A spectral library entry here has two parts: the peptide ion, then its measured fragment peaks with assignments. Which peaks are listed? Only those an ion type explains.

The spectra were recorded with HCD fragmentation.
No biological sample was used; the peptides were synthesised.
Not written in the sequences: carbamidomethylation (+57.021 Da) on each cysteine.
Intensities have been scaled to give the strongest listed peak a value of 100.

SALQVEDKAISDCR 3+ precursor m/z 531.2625
[131.082,23] "a(2)",
[159.076,22] "b(2)",
[242.150,14] "internal-LQ",
[269.108,5] "y(4)²⁺",
[272.160,15] "b(3)",
[325.650,5] "y(5)²⁺",
[335.149,19] "y(2)",
[341.219,1] "internal-LQV",
[373.173,2] "internal-EDK",
[400.218,10] "b(4)",
[425.215,3] "y(7)²⁺",
[436.229,8] "b(8)²⁺",
[440.879,4] "y(11)³⁺",
[450.176,7] "y(3)",
[462.743,2] "b(9)-H2O²⁺",
[471.748,13] "b(9)²⁺",
[478.573,55] "y(12)³⁺",
[482.265,2] "b(5)-NH3",
[482.728,7] "y(8)²⁺",
[499.286,6] "b(5)",
[502.252,3] "y(13)³⁺",
[525.261,9] "p-H2O³⁺",
[528.290,6] "b(10)²⁺",
[537.208,56] "y(4)",
[547.250,28] "y(9)²⁺",
[571.803,3] "b(11)²⁺",
[587.782,1] "y(10)-H2O²⁺",
[596.784,83] "y(10)²⁺",
[650.292,15] "y(5)",
[651.808,12] "y(11)-H2O²⁺",
[652.303,28] "y(11)-NH3²⁺",
[660.814,86] "y(11)²⁺",
[708.848,1] "y(12)-NH3²⁺",
[717.356,100] "y(12)²⁺",
[721.330,5] "y(6)",
[752.874,6] "y(13)²⁺",
[871.453,4] "b(8)",
[942.488,24] "b(9)",
[1055.572,2] "b(10)"
Match probability: 99%